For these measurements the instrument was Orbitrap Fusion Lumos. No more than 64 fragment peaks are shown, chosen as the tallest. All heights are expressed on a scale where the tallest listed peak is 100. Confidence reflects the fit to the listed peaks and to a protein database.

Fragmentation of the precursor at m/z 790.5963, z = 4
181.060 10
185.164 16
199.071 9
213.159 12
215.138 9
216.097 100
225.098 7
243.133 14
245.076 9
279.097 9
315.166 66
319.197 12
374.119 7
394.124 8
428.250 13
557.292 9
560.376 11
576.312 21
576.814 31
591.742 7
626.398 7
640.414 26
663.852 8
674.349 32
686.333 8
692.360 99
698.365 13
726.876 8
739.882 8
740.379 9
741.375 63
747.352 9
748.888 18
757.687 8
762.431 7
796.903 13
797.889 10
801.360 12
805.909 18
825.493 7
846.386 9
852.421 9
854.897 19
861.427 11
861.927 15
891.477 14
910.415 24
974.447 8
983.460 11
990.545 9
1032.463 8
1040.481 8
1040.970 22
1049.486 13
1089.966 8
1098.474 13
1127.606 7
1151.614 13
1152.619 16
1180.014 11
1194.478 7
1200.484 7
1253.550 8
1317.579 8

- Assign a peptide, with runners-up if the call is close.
  SQVIEEDYDDEQNTS(+79.97)AQHVESDKITAK
Probability: 95%

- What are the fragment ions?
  {"319.197": "y3", "560.376": "y5", "762.431": "y7", "891.477": "y8", "990.545": "y9", "1127.606": "y10", "663.852": "y12^2", "747.352": "y13^2", "854.897": "y15^2", "1040.970": "y18^2", "1098.474": "y19^2", "1180.014": "y20^2", "216.097": "b2", "315.166": "b3", "428.250": "b4", "557.292": "b5", "686.333": "b6", "801.360": "b7", "1194.478": "b10", "698.365": "y13-98^2", "748.888": "y14-98^2", "805.909": "y15-98^2", "846.386": "y15-17^2", "910.415": "y16-17^2", "974.447": "y17-18^2", "1049.486": "y19-98^2", "1089.966": "y19-17^2", "1317.579": "y23-98^2", "199.071": "b2-17", "185.164": "internal-VI-28", "213.159": "internal-VI", "215.138": "internal-IT", "243.133": "internal-IE", "245.076": "internal-ED", "279.097": "internal-DY", "374.119": "internal-EED", "394.124": "internal-DYD"}

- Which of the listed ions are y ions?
  y3, y5, y7, y8, y9, y10, y12, y13, y15, y18, y19 and y20.

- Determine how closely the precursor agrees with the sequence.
  Computed m/z 790.5964, giving -0.1 ppm error.